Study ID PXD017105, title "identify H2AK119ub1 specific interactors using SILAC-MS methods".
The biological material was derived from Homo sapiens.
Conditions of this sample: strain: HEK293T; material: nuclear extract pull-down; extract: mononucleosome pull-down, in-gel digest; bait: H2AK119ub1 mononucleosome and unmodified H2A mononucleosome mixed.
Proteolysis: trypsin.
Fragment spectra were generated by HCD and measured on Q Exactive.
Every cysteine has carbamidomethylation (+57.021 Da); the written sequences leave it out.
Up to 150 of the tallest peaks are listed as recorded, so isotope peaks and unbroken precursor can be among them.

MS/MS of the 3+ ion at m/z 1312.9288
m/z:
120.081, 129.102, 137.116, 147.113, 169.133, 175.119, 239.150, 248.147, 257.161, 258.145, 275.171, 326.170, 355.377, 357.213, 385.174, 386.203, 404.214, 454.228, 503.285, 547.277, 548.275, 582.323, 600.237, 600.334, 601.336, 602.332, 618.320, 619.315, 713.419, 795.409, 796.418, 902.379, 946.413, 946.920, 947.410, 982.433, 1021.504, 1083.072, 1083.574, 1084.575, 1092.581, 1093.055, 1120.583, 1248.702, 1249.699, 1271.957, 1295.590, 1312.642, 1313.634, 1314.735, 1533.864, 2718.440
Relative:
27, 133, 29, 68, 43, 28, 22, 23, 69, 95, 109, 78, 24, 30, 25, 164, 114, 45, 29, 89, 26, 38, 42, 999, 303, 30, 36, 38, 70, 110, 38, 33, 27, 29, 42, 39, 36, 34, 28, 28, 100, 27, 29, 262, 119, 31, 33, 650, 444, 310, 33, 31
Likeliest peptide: LKN(deam)GFPHPEPDCNPSEAASEESNSEIEQEIPVEQK
Confidence: 85%
Mods: deamidation on N3; Intensity explained: 50%; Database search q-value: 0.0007; From protein: Nucleolar RNA helicase 2 (DDX21, Q9NR30); Protein positions: 150-184; Stretches of unproven order: L1-N3, G4-H7, P8-E9, P10-A17, A18-E29
Interpreted peaks:
imm(F): 120.081
y1-H2O: 129.102
y1: 147.113
y2-H2O: 257.161
y2-NH3: 258.145
y2: 275.171
PVE internal: 326.170
b3: 357.213
PSEA internal: 385.174
y3-H2O: 386.203
y3: 404.214
PVEQ internal: 454.228
y4: 503.285
y5-H2O: 582.323
y5: 600.334
y5 13C: 601.336
y6: 713.419
b7: 795.409
b7 13C: 796.418
b16-NH3 2+: 902.379
b17 2+: 946.413
b17 2+ 13C: 946.920
b9: 1021.504